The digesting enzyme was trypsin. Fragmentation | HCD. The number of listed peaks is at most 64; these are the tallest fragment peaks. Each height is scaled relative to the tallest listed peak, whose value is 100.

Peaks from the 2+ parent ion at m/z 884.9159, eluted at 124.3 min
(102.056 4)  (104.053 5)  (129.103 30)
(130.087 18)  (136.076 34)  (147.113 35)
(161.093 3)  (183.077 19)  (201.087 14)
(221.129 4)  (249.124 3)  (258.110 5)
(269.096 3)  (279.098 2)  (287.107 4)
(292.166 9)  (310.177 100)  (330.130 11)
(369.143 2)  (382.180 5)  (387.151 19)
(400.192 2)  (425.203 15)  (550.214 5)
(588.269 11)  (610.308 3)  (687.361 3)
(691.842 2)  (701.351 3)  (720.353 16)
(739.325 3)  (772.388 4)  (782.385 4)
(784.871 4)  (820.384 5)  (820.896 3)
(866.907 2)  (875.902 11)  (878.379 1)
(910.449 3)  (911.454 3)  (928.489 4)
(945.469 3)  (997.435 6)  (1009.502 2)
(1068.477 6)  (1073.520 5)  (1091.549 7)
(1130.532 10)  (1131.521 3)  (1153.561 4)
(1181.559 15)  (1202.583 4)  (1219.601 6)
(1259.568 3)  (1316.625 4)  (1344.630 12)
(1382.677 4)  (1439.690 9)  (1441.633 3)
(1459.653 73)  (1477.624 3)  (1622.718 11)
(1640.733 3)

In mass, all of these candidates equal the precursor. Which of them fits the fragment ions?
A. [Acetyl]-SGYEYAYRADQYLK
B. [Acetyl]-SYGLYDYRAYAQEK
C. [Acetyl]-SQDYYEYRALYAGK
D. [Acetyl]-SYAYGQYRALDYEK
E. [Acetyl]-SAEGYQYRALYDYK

Chosen: E ([Acetyl]-SAEGYQYRALYDYK). Number of matched b and y ions: 3 for A, 4 for B, 4 for C, 3 for D and 26 for E.

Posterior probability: 0.99
Identified fragments:
  147.113 y1
  310.177 y2
  425.203 y3
  588.269 y4
  701.351 y5
  772.388 y6
  928.489 y7
  1091.549 y8
  1219.601 y9
  610.308 y9++
  1382.677 y10
  691.842 y10++
  1439.690 y11
  720.353 y11++
  784.871 y12++
  820.384 y13++
  201.087 b2
  330.130 b3
  387.151 b4
  550.214 b5
  997.435 b8
  1068.477 b9
  1181.559 b10
  1344.630 b11
  1459.653 b12
  1622.718 b13
  129.103 y1-H2O
  130.087 y1-NH3
  292.166 y2-H2O
  911.454 y7-NH3
  1202.583 y9-NH3
  183.077 b2-H2O
  369.143 b4-H2O
  1441.633 b12-H2O
  102.056 a1
  1153.561 a10
  1316.625 a11
  875.902 prec-H2O++
  258.110 int. AEG
  279.098 int. YD
  136.076 imm(Y)